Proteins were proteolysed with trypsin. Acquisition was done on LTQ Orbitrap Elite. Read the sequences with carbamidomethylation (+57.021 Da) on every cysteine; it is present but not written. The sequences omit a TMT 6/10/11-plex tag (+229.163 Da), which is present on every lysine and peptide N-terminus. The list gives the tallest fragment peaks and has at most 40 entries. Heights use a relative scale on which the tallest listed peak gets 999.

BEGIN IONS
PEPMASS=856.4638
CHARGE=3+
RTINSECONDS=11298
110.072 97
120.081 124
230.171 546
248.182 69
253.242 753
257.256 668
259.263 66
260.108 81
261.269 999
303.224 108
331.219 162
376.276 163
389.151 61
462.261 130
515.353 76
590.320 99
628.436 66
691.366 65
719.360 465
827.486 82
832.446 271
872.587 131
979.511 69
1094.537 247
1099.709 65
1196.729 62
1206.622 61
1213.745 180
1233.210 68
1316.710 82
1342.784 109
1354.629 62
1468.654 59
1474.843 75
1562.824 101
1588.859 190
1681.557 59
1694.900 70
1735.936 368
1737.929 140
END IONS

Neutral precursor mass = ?
In daltons, 2566.370, from (m/z − 1.00728) × 3.

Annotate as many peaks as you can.
376.276 (y1), 872.587 (y5), 1099.709 (y7), 1213.745 (y8), 1342.784 (y9), 1588.859 (y11), 1735.936 (y12), 331.219 (b1), 462.261 (b2), 590.320 (b3), 719.360 (b4), 832.446 (b5), 979.511 (b6), 1094.537 (b7), 1354.629 (b9), 1468.654 (b10), 515.353 (y2-NH3), 628.436 (y3-NH3), 1196.729 (y8-NH3), 303.224 (a1), 691.366 (a4), 260.108 (internal-MQ), 389.151 (internal-MQE), 120.081 (imm(F)), 230.171 (tag ion)

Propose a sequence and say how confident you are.
TMQEIFDMENNINLLRK, 99%

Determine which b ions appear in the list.
b1, b2, b3, b4, b5, b6, b7, b9 and b10.

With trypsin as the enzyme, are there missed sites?
Missed cleavage count: 1; located after R16.

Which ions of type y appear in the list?
y1, y5, y7, y8, y9, y11 and y12.